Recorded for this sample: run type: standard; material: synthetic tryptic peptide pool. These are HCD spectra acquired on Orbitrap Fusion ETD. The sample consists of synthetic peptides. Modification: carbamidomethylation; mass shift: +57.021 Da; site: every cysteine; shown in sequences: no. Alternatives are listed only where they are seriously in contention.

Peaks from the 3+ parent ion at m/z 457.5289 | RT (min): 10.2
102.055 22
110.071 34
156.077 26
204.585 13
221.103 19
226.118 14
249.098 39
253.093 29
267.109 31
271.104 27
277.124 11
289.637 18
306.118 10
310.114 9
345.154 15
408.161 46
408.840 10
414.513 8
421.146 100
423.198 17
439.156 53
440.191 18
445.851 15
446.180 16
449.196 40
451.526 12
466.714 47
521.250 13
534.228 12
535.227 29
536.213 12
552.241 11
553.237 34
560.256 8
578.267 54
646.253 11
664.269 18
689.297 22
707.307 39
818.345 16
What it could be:
- EHGDPQEGLHDH (0.99)
Mods: none | Calculated monoisotopic mass: 1369.5647 Da | Error: +0.1 ppm | Share of listed intensity explained: 78% | Bonds covered: 10 of 11 | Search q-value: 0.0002 | Precursor neutral mass: 1369.565 Da | Order not shown by the fragments: G3-D4
Ions assigned: b4-H2O (421.146); y5 (578.267); b4 (439.156); y8++ (466.714); y3 (408.161); y6 (707.307); b2-H2O (249.098); immonium H (110.071); b2 (267.109); y2-H2O (253.093); y2 (271.104); y1 (156.077); y6-H2O (689.297); a1 (102.055); b6 (664.269); y5++ (289.637); int(GLHD) (423.198); y7-NH3 (818.345); y6-H2O++ (345.154); int(PQ) (226.118); y4 (521.250); y3++ (204.585); b5 (536.213); precursor-H2O+++ (451.526); b6-H2O (646.253); b3-H2O (306.118); int(HGD) (310.114); y11+++ (414.513); y5-H2O (560.256)